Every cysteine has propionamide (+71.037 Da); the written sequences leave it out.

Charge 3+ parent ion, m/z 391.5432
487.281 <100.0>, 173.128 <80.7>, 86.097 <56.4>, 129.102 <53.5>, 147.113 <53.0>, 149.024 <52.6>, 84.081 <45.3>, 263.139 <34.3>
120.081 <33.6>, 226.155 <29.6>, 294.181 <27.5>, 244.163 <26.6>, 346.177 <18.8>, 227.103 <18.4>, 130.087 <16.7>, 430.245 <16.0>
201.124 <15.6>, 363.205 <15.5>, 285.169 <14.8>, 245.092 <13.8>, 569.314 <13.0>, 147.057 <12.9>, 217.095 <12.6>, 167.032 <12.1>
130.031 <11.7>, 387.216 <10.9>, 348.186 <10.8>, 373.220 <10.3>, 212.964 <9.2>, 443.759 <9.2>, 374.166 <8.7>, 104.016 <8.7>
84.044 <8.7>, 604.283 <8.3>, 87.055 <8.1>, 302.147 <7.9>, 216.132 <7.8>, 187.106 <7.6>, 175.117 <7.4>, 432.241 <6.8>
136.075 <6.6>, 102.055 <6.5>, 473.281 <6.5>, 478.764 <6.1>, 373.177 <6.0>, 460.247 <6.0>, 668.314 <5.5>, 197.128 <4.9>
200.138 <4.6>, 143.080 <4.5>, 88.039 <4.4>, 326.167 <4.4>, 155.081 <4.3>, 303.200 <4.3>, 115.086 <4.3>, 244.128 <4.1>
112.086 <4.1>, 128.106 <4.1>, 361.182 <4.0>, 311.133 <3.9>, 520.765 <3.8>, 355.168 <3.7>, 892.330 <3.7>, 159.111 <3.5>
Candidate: KPGFCPEVPK, very high
Calculated monoisotopic mass: 1171.6060 Da
Intensity explained: 30%
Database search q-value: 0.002
Species: Bos taurus
Neutral mass: 1171.608 Da
Peak identities: 147.11 (y1), 244.16 (y2), 285.17 (y5++), 226.16 (b2), 430.25 (b4), 129.10 (y1-H2O), 130.09 (y1-NH3), 84.04 (E-H2O immonium), 84.08 (K-NH3 immonium), 102.06 (E immonium), 120.08 (F immonium)

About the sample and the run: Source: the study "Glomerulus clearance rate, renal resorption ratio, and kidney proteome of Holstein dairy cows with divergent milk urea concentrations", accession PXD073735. The sample comes from Bos taurus. Conditions of this sample: strain: German Holstein; material: kidney cortex and medulla; medium: total mixed ration, 15% crude protein. Proteolysis was carried out with trypsin. MS/MS acquired on Q Exactive HF.